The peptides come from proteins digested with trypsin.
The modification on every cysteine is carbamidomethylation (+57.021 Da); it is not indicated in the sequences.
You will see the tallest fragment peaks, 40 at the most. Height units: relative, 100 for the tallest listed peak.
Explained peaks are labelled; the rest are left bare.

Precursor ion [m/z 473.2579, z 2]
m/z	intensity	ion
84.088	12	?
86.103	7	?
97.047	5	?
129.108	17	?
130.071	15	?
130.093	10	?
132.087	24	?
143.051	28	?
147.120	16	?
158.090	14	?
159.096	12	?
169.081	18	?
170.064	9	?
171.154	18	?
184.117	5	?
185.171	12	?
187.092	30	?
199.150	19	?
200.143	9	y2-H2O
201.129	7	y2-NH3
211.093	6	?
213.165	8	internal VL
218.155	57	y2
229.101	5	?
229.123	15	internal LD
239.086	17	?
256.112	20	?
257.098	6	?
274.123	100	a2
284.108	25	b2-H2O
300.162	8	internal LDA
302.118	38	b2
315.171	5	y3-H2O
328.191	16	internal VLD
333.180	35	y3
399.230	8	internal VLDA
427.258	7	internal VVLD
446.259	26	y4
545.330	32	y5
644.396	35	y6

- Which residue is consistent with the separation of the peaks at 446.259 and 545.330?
  Here the gap is 99.071, a match for valine (V) with its residue mass of 99.068.

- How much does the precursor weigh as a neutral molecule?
  Using (m/z − 1.00728) × 2, the mass is 944.501 Da.

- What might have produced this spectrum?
  1) DWVVLDAK [confident]

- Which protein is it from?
  Large ribosomal subunit protein uL13 (rplM, P56038, Helicobacter pylori), residues 13 to 20.